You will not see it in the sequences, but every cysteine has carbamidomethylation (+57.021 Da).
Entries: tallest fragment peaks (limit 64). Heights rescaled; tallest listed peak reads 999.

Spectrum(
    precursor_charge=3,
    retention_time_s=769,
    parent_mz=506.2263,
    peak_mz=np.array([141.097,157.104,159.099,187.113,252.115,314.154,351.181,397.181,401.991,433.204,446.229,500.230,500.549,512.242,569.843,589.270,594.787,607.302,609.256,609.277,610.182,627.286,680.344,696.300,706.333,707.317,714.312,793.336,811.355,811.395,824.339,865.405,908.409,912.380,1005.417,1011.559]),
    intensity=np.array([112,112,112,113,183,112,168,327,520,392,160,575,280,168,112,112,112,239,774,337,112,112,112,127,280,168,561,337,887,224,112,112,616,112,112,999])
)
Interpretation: NHVEEPPSDYSSR, 0.99
Modified residues: none | Monoisotopic mass: 1515.6590 Da | Precursor error: -1.3 ppm | Cleavages seen: 7 of 12 | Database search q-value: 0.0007 | Protein's organism: Opisthorchis viverrini | Precursor neutral mass: 1515.657 Da | Stretches of unproven order: N1-H2, Y10-R13
Peak labels: 811.355 -> y7, 609.256 -> b5, 908.409 -> y8, 500.230 -> p-H2O+++, 714.312 -> y6, 793.336 -> y7-H2O, 397.181 -> y7-H2O++, 500.549 -> p-NH3+++, 706.333 -> b6, 252.115 -> b2, 351.181 -> b3, 512.242 -> y4, 696.300 -> y6-H2O, 627.286 -> y5, 1005.417 -> b9

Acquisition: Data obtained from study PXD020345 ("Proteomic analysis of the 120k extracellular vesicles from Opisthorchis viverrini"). The material is from Opisthorchis viverrini. Experimental condition: material: 120k extracellular vesicles from adult worm excretory/secretory products; medium: RPMI 1640 with 1% glucose; extract: intravesicular cargo proteins (sonication release); fraction: gel slice 2. Digest: trypsin. Source instrument: TripleTOF 6600.